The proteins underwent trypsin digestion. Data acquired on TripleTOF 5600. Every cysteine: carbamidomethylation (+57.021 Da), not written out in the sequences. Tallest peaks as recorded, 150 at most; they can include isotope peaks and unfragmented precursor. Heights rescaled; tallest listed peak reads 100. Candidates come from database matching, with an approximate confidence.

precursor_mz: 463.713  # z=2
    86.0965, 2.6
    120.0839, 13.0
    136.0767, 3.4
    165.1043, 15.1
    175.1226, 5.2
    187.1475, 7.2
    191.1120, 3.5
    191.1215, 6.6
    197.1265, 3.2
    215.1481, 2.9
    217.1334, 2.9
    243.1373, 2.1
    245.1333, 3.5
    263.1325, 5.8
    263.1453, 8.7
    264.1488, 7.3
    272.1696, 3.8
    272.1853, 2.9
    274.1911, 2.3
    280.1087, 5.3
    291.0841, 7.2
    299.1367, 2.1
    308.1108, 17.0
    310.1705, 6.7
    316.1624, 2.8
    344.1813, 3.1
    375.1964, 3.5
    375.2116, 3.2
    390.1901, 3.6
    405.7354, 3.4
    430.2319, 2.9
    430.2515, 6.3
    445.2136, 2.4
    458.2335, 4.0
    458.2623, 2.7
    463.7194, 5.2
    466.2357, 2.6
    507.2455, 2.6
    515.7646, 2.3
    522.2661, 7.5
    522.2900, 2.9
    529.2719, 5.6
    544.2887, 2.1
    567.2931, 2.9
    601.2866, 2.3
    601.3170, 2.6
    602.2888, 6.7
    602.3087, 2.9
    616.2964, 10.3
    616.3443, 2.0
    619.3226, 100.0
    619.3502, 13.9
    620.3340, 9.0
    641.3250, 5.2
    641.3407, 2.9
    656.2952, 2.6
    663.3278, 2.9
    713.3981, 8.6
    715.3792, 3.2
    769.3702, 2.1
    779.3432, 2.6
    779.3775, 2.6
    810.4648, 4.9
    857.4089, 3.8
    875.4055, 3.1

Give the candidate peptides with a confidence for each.
FCPFAER
Posterior probability: 0.95

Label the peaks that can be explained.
{"619.3226": "y5", "308.1108": "b2", "522.2661": "y4", "602.2888": "y5-NH3", "280.1087": "a2", "375.1964": "y3", "316.1624": "internal PFA", "601.3170": "y5-H2O", "779.3432": "y6"}

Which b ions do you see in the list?
b2.

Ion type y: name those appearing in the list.
y3, y4, y5 and y6.

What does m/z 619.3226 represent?
The ion y5 accounts for m/z 619.3226: the last 5 residues (PFAER), charge 1+.